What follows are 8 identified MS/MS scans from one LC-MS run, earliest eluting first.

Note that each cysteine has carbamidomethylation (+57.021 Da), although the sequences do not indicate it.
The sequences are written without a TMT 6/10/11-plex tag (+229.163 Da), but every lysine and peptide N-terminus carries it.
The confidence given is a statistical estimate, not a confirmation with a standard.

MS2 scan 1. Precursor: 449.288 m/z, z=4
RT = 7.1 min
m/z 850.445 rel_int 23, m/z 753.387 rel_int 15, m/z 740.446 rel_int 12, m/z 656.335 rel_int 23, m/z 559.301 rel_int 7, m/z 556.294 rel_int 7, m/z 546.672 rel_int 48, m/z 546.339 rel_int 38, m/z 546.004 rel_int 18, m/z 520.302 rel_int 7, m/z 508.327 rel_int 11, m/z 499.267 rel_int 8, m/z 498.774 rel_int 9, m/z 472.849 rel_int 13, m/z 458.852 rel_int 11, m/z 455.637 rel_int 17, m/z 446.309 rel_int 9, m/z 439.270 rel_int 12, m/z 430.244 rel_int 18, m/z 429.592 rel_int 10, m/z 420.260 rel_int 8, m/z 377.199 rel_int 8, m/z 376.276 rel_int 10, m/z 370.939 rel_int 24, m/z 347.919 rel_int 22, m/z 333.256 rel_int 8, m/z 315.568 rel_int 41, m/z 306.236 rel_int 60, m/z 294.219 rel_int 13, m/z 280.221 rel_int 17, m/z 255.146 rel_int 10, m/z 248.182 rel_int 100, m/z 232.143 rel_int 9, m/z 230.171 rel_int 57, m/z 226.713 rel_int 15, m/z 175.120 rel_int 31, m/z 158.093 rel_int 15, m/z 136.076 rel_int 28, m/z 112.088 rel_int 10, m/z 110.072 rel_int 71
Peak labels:
  175.120 y_1 +R
  430.244 y_4 +TGP
  656.335 y_6 +PE
  753.387 y_7 +P
  377.199 y_7²⁺
  850.445 y_8 +P
  294.219 b_1²⁺ +K
  472.849 b_2²⁺ +K
  315.568 b_2³⁺
  347.919 b_3³⁺ +P
  455.637 b_6³⁺ +PPE
  508.327 b_8³⁺ +TG
  158.093 y_1-NH3
  255.146 y_2-NH3
  112.088 immonium R-NH3
  230.171 cleaved tag
Plausible peptides: {"KKPPPETGPR": "99%"}

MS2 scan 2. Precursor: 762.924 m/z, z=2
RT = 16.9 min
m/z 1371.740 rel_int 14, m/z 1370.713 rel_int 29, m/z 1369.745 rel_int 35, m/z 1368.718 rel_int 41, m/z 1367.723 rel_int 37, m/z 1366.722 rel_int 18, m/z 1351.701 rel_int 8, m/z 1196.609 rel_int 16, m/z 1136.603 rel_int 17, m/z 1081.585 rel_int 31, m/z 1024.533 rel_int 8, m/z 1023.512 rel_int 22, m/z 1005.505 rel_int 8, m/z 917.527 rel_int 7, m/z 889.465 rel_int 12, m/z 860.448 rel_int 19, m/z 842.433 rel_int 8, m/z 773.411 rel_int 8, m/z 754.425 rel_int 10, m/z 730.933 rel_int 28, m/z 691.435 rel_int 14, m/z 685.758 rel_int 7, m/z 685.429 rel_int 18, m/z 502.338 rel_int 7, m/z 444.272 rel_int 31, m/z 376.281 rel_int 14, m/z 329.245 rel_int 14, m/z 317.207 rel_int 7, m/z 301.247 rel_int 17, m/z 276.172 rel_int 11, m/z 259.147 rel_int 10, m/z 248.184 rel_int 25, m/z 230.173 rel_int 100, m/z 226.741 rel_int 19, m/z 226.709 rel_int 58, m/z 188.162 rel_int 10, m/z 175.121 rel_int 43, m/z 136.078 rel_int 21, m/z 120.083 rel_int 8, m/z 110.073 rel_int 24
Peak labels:
  175.121 y_1 +R
  276.172 y_2 +T
  502.338 y_4 +LI
  1081.585 y_9
  1196.609 y_10 +D
  329.245 b_1 +V
  444.272 b_2 +D
  773.411 b_5 +SQN
  860.448 b_6 +S
  1023.512 b_7 +Y
  1136.603 b_8 +L
  259.147 y_2-NH3
  842.433 b_6-H2O
  1005.505 b_7-H2O
  301.247 a_1
  754.425 p-NH3²⁺
  136.078 immonium Y
  230.173 cleaved tag
Plausible peptides: {"VDSQNSYLITR": "99%"}

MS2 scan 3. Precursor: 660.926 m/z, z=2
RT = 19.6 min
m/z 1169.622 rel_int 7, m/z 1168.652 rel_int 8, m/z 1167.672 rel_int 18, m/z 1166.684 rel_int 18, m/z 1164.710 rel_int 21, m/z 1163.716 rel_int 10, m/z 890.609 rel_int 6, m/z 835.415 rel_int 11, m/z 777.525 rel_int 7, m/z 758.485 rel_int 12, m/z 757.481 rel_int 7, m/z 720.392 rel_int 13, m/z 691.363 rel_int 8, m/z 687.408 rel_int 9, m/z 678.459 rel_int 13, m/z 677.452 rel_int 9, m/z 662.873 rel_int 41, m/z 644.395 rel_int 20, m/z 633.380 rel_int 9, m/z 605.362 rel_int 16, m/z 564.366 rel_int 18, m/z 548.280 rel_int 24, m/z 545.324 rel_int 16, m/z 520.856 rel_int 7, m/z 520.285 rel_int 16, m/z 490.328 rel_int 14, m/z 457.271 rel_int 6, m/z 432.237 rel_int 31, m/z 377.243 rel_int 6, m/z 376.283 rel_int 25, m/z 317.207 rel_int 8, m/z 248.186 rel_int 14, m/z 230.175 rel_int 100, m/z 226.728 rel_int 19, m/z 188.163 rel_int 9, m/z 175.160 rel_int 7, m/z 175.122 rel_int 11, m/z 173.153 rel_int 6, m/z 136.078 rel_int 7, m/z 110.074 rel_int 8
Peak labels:
  376.283 y_1 +K
  564.366 y_3 +ST
  677.452 y_4 +I
  317.207 b_1 +S
  432.237 b_2 +D
  545.324 b_3 +I
  644.395 b_4 +V
  757.481 b_5 +I
  230.175 cleaved tag
Plausible peptides: {"SDIVISTK": "99%"}

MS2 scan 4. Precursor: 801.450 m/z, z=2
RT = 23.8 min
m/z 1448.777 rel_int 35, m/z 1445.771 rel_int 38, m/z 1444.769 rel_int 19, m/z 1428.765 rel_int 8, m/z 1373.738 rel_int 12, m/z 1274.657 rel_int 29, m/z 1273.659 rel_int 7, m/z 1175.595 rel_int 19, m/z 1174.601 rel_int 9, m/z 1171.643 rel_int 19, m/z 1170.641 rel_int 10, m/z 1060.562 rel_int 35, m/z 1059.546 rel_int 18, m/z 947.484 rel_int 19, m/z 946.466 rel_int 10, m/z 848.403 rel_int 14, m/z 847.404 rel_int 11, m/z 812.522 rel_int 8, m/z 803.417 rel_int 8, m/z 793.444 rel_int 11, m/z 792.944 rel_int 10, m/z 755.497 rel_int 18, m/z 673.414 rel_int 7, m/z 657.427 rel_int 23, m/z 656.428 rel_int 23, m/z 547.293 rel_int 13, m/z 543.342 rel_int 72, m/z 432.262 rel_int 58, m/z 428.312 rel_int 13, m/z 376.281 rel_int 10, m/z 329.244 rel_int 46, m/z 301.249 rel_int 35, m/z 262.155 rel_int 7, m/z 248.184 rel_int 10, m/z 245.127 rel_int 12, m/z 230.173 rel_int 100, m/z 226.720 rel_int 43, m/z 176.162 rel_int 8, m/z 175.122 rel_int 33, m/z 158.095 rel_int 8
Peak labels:
  175.122 y_1 +R
  262.155 y_2 +S
  432.262 y_4 +AV
  547.293 y_5 +D
  847.404 y_8 +GNE
  946.466 y_9 +V
  1174.601 y_11 +DI
  1273.659 y_12 +V
  329.244 b_1 +V
  428.312 b_2 +V
  543.342 b_3 +D
  656.428 b_4 +I
  755.497 b_5 +V
  812.522 b_6 +G
  1170.641 b_9 +NED
  158.095 y_1-NH3
  245.127 y_2-NH3
  301.249 a_1
  792.944 p-NH3²⁺
  230.173 cleaved tag
  793.444 p-NH3²⁺+i
Plausible peptides: {"VVDIVGNEDAVSR": "99%"}

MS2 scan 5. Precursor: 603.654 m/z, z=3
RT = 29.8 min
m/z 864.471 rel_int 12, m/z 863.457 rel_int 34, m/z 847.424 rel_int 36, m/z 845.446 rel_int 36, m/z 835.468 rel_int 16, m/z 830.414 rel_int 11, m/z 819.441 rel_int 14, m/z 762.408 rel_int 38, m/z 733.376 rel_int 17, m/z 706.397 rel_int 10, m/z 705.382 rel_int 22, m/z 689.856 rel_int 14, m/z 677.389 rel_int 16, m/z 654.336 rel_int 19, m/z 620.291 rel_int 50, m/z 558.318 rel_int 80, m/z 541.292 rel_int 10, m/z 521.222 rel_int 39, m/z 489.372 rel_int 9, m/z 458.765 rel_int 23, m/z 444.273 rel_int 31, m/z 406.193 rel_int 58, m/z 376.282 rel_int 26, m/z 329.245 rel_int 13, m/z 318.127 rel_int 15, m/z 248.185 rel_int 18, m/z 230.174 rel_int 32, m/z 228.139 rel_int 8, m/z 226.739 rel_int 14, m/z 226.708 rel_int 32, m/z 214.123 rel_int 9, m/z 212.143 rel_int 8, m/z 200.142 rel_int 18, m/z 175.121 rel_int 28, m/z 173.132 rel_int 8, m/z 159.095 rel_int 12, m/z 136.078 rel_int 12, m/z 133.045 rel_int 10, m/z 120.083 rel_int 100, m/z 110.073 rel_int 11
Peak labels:
  175.121 y_1 +R
  406.193 y_3 +AC
  521.222 y_4 +D
  620.291 y_5 +V
  733.376 y_6 +L
  847.424 y_7 +N
  329.245 b_1 +V
  444.273 b_2 +D
  558.318 b_3 +N
  705.382 b_4 +F
  762.408 b_5 +G
  863.457 b_6 +T
  318.127 y_2-NH3
  541.292 b_3-NH3
  845.446 b_6-H2O
  677.389 a_4
  835.468 a_6
  200.142 int(NL-CO)
  214.123 int(VN)
  228.139 int(NL)
  120.083 immonium F
  133.045 immonium C(cam)
  230.174 cleaved tag
  706.397 b_4+i
  864.471 b_6+i
Plausible peptides: {"VDNFGTVNLVDACR": "99%"}

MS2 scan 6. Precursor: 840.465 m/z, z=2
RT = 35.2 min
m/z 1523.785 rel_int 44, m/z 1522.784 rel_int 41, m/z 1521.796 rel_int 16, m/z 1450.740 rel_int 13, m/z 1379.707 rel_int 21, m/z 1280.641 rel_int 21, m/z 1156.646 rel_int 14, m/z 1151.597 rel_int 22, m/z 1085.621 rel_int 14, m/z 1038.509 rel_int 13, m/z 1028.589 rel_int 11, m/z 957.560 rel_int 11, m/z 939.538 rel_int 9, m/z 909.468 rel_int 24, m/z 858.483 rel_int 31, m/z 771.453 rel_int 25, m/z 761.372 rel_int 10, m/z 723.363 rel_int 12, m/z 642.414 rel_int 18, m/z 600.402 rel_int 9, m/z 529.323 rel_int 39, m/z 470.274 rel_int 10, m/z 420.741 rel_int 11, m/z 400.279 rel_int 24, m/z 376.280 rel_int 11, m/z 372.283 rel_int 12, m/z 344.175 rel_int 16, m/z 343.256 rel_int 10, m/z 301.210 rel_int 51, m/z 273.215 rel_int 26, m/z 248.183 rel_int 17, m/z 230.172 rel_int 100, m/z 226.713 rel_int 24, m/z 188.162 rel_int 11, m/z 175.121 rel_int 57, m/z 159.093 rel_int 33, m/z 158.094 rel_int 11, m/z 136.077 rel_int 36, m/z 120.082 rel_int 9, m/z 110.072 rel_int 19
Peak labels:
  175.121 y_1 +R
  723.363 y_6
  909.468 y_8 +SV
  1038.509 y_9 +E
  1151.597 y_10 +L
  1280.641 y_11 +E
  1379.707 y_12 +V
  301.210 b_1 +A
  400.279 b_2 +V
  529.323 b_3 +E
  642.414 b_4 +L
  771.453 b_5 +E
  858.483 b_6 +S
  957.560 b_7 +V
  1028.589 b_8 +A
  1085.621 b_9 +G
  1156.646 b_10 +A
  158.094 y_1-NH3
  344.175 y_2-NH3
  939.538 b_7-H2O
  273.215 a_1
  372.283 a_2
  136.077 immonium Y
  159.093 immonium W
  230.172 cleaved tag
Plausible peptides: {"AVELESVAGAYWR": "99%"}

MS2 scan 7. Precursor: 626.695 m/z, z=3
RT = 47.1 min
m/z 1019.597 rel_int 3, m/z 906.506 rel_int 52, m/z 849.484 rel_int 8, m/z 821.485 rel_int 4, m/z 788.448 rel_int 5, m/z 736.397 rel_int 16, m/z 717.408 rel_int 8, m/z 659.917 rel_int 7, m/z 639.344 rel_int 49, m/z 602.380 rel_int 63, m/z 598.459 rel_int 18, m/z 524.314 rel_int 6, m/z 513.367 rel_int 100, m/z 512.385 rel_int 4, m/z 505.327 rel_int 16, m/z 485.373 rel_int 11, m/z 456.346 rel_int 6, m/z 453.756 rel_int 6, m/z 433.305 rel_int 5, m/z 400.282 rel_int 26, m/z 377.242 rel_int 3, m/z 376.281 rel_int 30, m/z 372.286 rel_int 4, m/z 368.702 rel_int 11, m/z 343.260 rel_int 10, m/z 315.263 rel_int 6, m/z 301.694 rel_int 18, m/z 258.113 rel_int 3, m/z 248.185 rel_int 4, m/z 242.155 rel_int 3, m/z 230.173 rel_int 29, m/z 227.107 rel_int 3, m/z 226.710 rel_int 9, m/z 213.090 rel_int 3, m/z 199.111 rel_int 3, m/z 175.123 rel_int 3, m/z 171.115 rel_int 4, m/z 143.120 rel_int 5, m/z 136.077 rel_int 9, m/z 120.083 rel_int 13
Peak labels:
  376.281 y_1 +K
  505.327 y_2 +E
  602.380 y_3 +P
  301.694 y_3²⁺
  717.408 y_4 +D
  788.448 y_5 +A
  377.242 b_1 +F
  524.314 b_2 +F
  639.344 b_3 +D
  736.397 b_4 +P
  849.484 b_5 +L
  906.506 b_6 +G
  1019.597 b_7 +L
  821.485 a_5
  143.120 int(LG-CO)
  171.115 int(LG)
  199.111 int(PE-CO)
  213.090 int(DP)
  227.107 int(PE)
  242.155 int(GLA)
  258.113 int(AAD)
  120.083 immonium F
  230.173 cleaved tag
Plausible peptides: {"FFDPLGLAADPEK": "99%"}

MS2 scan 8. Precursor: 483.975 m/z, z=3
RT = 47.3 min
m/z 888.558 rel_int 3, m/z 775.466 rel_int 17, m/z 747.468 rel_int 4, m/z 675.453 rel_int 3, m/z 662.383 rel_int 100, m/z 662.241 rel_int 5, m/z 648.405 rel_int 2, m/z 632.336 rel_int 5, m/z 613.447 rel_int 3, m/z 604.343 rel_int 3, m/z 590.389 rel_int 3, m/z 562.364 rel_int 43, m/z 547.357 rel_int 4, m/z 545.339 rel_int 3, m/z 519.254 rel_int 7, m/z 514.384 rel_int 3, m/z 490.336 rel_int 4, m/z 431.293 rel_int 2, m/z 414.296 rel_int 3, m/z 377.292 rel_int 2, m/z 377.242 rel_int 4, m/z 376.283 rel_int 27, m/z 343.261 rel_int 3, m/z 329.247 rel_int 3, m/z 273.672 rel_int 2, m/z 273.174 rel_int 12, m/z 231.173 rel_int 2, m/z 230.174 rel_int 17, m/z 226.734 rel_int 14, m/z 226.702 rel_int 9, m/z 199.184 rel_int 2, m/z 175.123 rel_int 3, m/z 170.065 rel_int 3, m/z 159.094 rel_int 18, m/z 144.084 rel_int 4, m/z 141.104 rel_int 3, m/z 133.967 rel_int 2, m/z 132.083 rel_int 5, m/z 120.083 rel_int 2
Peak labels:
  376.283 y_1 +K
  562.364 y_2 +W
  675.453 y_3 +I
  377.242 b_1 +F
  490.336 b_2 +L
  547.357 b_3 +G
  662.383 b_4 +D
  775.466 b_5 +I
  888.558 b_6 +I
  545.339 y_2-NH3
  273.174 y_2-NH3²⁺
  747.468 a_5
  120.083 immonium F
  159.094 immonium W
  230.174 cleaved tag
  273.672 y_2-NH3²⁺+i
  377.292 y_1+i
Plausible peptides: {"FLGDIIWK": "99%"}

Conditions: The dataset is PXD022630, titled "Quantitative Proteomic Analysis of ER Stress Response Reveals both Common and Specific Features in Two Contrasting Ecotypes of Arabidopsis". The sample under study is from Arabidopsis thaliana. Whole 9-day-old seedlings treated 12 h with 5 µg/mL tunicamycin or untreated; urea lysis, TCA precipitation, trypsin digestion, TMT labelling, high-pH reverse-phase fractionation, nanoLC-MS/MS on Q Exactive Plus. Conditions of this sample: material: whole seedlings. enzyme=trypsin. Fragmentation technique: HCD.